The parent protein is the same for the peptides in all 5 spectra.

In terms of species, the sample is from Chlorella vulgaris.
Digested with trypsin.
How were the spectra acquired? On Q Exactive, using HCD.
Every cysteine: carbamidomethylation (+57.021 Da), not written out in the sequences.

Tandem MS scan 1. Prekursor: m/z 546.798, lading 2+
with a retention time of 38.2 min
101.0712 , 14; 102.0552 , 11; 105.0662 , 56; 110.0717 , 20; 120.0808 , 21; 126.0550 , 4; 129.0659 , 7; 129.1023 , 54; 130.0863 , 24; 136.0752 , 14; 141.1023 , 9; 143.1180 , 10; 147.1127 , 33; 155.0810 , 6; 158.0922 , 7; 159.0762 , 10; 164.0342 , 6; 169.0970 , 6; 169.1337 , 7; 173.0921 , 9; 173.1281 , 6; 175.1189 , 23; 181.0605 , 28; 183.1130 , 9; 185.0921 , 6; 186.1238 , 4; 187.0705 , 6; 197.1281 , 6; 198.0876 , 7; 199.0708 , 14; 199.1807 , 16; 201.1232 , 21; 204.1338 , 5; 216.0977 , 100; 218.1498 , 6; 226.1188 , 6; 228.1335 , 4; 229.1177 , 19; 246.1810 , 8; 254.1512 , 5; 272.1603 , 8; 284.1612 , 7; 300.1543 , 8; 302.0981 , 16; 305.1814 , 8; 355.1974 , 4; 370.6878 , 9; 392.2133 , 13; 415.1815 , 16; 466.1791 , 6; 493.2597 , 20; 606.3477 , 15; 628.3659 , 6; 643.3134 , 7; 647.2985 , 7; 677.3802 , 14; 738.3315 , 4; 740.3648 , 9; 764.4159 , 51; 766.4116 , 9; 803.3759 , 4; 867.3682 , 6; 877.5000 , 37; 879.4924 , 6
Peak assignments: b2 = 216.10 | y1-H2O = 129.10 | y8 = 764.42 | y9 = 877.50 | y1 = 147.11 | y1-NH3 = 130.09 | y2-NH3 = 201.12 | y5 = 493.26 | y6 = 606.35 | b2-NH3 = 199.07 | Imm-Q = 101.07 | y7 = 677.38 | y4 = 392.21 | int(ISA) = 272.16 | y3 = 305.18 | b2-H2O = 198.09 | y2 = 218.15 | int(ISA-H2O) = 254.15
Possible peptides:
1. SQISAITSSAK | very strong

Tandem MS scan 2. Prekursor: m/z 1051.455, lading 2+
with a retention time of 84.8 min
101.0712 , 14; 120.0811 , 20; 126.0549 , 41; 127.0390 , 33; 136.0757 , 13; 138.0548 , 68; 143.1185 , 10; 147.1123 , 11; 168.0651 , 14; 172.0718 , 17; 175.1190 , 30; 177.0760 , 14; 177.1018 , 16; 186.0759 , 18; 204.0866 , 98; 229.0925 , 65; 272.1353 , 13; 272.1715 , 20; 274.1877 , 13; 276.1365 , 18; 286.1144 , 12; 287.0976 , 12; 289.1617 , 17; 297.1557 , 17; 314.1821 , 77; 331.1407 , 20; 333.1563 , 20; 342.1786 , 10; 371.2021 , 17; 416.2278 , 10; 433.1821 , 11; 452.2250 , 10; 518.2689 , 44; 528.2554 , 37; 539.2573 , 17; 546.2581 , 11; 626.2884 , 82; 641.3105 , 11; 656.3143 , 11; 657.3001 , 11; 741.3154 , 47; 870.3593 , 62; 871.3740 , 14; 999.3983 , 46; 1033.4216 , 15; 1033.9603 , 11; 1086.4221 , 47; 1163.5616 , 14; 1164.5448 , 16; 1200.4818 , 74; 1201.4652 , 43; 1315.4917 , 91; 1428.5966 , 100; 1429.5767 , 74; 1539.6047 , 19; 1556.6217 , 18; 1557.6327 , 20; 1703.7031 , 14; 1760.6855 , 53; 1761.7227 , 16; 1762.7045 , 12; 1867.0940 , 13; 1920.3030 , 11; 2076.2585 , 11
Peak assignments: y12 = 1428.60 | y11 = 1315.49 | y5 = 626.29 | a5 = 314.18 | y10 = 1200.48 | b4 = 229.09 | y7 = 870.36 | y6 = 741.32 | y9 = 1086.42 | y8 = 999.40 | b7-H2O = 528.26 | y1 = 175.12 | Imm-F = 120.08 | int(GFQ) = 333.16 | y13-NH3 = 1539.60 | int(FQ) = 276.14 | b3 = 172.07 | y4 = 539.26 | y2 = 289.16 | Imm-Q = 101.07 | y14 = 1703.70 | Imm-Y = 136.08 | y2-NH3 = 272.14 | b8-NH3 = 657.30 | b8-H2O = 656.31 | b5 = 342.18 | y3 = 452.23
Possible peptides:
1. GGGGIGFQLDNSEEDSSYNR | very strong

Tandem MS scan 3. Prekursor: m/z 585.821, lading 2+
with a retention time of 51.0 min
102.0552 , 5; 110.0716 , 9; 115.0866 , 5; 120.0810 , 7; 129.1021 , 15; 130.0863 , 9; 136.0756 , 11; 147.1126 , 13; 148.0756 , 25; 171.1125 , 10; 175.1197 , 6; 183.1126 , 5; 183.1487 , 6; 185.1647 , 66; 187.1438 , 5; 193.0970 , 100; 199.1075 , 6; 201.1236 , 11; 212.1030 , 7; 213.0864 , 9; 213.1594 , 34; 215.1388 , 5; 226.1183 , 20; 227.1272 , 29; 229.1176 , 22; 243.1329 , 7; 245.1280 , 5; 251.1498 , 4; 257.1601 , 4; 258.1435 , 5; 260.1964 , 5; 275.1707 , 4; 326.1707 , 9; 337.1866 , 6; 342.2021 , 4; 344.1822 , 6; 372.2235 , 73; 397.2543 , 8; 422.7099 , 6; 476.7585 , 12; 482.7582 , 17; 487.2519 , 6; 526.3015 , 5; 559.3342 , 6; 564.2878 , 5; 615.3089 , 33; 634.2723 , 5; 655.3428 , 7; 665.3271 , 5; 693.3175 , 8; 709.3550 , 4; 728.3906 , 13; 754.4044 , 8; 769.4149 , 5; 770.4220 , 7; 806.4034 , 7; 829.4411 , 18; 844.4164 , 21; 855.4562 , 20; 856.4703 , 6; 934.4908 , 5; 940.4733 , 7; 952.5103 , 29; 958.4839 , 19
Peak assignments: y3 = 372.22 | a2 = 185.16 | b2 = 213.16 | y6 = 615.31 | y9 = 958.48 | y8 = 829.44 | y1-H2O = 129.10 | y1 = 147.11 | y7 = 728.39 | y1-NH3 = 130.09 | int(LET-H2O) = 326.17 | y9-H2O = 940.47 | y4 = 487.25 | int(LET) = 344.18 | y2-NH3 = 258.14 | Imm-E = 102.06 | y2 = 275.17 | b3 = 342.20 | y2-H2O = 257.16
Possible peptides:
1. VLETLGADPQK | very strong

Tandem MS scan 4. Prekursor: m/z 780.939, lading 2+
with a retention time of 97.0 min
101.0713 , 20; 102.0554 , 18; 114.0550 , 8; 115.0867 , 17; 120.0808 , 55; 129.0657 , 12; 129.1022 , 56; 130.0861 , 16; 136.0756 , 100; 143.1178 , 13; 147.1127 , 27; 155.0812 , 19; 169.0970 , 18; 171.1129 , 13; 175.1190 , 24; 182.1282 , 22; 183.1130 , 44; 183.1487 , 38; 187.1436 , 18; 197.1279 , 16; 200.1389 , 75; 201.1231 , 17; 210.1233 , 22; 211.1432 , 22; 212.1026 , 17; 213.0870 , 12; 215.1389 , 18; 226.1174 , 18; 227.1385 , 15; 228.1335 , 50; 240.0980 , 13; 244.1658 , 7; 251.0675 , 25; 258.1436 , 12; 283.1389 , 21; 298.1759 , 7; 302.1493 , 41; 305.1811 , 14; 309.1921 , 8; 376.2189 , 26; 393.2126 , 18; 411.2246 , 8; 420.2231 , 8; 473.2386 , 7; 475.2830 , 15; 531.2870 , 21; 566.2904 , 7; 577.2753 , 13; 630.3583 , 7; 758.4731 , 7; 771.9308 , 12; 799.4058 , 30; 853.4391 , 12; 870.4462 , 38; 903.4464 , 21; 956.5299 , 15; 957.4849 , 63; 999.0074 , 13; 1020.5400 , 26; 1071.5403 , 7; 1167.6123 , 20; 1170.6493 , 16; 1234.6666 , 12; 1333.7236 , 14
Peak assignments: a2 = 200.14 | y1-H2O = 129.10 | b2 = 228.13 | y1 = 147.11 | y4 = 376.22 | y10 = 1020.54 | b2-H2O = 210.12 | a1 = 101.07 | y1-NH3 = 130.09 | y5 = 475.28 | y13 = 1333.72 | y3 = 305.18 | parent-H2O++ = 771.93 | y12 = 1234.67 | b4-NH3 = 411.22 | b3-H2O = 309.19 | y8 = 758.47
Possible peptides:
1. QVVTLDM(+15.99)GLLVAGTK | very strong

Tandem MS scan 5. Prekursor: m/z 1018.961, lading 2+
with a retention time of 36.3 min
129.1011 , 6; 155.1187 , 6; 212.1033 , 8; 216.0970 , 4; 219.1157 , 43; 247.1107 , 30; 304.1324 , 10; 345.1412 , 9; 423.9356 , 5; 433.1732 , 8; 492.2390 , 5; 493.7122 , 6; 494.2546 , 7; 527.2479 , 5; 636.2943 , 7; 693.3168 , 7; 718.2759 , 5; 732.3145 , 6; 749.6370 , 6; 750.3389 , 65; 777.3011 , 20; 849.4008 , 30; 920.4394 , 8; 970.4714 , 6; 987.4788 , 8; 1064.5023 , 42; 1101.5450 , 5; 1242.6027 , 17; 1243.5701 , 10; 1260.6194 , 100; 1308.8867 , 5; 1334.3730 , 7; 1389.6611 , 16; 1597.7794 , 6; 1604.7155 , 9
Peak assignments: y15 = 1260.62 | y9 = 750.34 | a2 = 219.12 | y13 = 1064.50 | y10 = 849.40 | b2 = 247.11 | b7 = 777.30 | y15-H2O = 1242.60 | y16 = 1389.66 | b3 = 304.13 | int(ESQ) = 345.14 | y11 = 920.44 | b4 = 433.17 | y8 = 693.32 | y7 = 636.29 | y1-H2O = 129.10 | y5 = 492.24 | int(SQ) = 216.10
Possible peptides:
1. M(+15.99)VGESQEPVGSAVGGGSSGSNK | very strong

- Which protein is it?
  Uncharacterized protein (D9Q98_010421, A0A9D4YYZ8).

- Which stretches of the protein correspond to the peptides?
  VLETLGADPQK (199-209), MVGESQEPVGSAVGGGSSGSNK (217-238), QVVTLDMGLLVAGTK (317-331), SQISAITSSAK (530-540), GGGGIGFQLDNSEEDSSYNR (754-773).

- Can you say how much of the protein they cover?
  The peptides cover 79 of the 914 residues, i.e. 9%.